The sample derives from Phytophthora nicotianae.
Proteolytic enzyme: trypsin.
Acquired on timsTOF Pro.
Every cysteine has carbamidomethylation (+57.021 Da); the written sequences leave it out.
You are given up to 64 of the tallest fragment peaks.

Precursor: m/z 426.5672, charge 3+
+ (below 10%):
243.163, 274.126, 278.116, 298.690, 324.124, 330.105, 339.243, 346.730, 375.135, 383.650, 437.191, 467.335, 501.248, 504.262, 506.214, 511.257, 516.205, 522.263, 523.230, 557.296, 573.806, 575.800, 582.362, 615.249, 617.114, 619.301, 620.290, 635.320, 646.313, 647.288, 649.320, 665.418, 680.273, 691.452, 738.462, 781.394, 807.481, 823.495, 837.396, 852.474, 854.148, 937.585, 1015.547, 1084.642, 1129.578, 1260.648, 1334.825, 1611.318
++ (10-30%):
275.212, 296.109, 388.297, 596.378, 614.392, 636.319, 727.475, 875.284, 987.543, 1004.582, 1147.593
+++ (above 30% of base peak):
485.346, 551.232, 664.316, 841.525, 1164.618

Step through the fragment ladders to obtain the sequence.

The 3+ precursor at m/z 426.5672 corresponds to a neutral mass of 1276.680 Da.

y series, read from the C-terminus, beginning at water plus a proton (19.018):
y2 275.212: +256.194 = tentatively K + K
y3 388.297: +113.085 = L/I
y4 485.346: +97.049 = P
y5 614.392: +129.046 = E
y6 727.475: +113.083 = L/I
y7 841.525: +114.050 = N
y8 1004.582: +163.057 = Y
y9 1164.618: +160.036 = C(+57.02)
Delta mass, final y ion to intact peptide (MH+): 113.07 = L/I

b series, read from the N-terminus, starting from a proton (1.007):
b2 274.126: +273.119 = a gap that may be C(+57.02) + L/I, or S + W (this step gives no order)
b3 437.191: +163.065 = Y
b4 551.232: +114.041 = N
b5 664.316: +113.084 = L/I

Combined: LCYNLEPL[256.194]. These steps give only the mass of each gap. L = Leu or Ile.

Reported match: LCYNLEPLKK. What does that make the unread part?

256.194 = KK (calculated 256.190)
Total: 1276.685 Da calculated, 1276.680 Da from the precursor.

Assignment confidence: very high
Assignments: b_2 at 274.126, y_2 at 275.212, internal-YN at 278.116, y_5-H2O++ at 298.690, internal-PLK at 339.243, y_3 at 388.297, b_3 at 437.191, y_4-H2O at 467.335, y_4 at 485.346, b_4 at 551.232, b_9-H2O++ at 557.296, y_9-H2O++ at 573.806, y_5-H2O at 596.378, y_5 at 614.392, a_5 at 636.319, b_5-H2O at 646.313, b_5-NH3 at 647.288, b_5 at 664.316, y_6 at 727.475, y_7-H2O at 823.495, y_7 at 841.525, y_8-NH3 at 987.543, y_8 at 1004.582, y_9-NH3 at 1147.593, y_9 at 1164.618